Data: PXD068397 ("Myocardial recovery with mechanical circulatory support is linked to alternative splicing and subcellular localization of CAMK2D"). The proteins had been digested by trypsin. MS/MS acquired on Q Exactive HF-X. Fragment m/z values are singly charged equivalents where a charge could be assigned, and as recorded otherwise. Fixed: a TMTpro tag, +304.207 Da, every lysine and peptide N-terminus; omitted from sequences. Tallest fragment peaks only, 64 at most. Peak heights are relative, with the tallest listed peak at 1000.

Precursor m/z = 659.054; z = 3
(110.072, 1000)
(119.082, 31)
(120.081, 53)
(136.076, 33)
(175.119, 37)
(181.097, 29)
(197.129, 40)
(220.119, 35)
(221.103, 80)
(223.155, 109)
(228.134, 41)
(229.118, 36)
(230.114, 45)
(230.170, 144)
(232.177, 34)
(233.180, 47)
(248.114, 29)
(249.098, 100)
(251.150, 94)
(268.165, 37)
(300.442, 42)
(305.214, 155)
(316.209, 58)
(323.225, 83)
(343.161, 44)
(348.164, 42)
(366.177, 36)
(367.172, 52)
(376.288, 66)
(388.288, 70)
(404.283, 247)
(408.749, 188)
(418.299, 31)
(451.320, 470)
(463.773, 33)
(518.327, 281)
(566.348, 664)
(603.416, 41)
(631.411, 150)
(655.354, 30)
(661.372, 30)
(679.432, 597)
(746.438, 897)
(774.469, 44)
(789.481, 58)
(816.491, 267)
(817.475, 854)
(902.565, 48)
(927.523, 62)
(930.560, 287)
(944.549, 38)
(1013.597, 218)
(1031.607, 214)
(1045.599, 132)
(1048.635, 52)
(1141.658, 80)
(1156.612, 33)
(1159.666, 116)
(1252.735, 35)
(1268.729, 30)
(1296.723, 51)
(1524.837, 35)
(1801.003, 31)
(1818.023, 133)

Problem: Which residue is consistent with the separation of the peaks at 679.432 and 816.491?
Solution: A residue mass of 137.059, that of histidine (H), matches the observed gap of 137.059.

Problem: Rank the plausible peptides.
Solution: VNLDALTQHLDK (secure)

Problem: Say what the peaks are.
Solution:
H immonium	110.072
b4	746.438
b5	817.475
y2	566.348
y3	679.432
y1	451.320
b6	930.560
b2	518.327
y4	816.491
b1	404.283
b7-H2O	1013.597
b7	1031.607
y4++	408.749
cleaved tag	305.214
b3	631.411
y6	1045.599
b8	1159.666
int. HL-CO	223.155
int. HL	251.150
b8-H2O	1141.658
a1	376.288
y5-NH3	927.523
a5	789.481
int. TQH	367.172
b9	1296.723
a6	902.565
int. TQ	230.114
int. NLD	343.161
int. NL	228.134
a3	603.416
y5	944.549
int. HLD	366.177
int. LD	229.118
b11	1524.837
y5-H2O++	463.773
a9	1268.729

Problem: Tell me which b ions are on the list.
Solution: b1, b2, b3, b4, b5, b6, b7, b8, b9 and b11.

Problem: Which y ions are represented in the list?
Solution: y1, y2, y3, y4, y5 and y6.

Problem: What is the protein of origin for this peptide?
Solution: sn-1-specific diacylglycerol lipase ABHD11 (ABHD11, Q8NFV4), residues 225 to 236.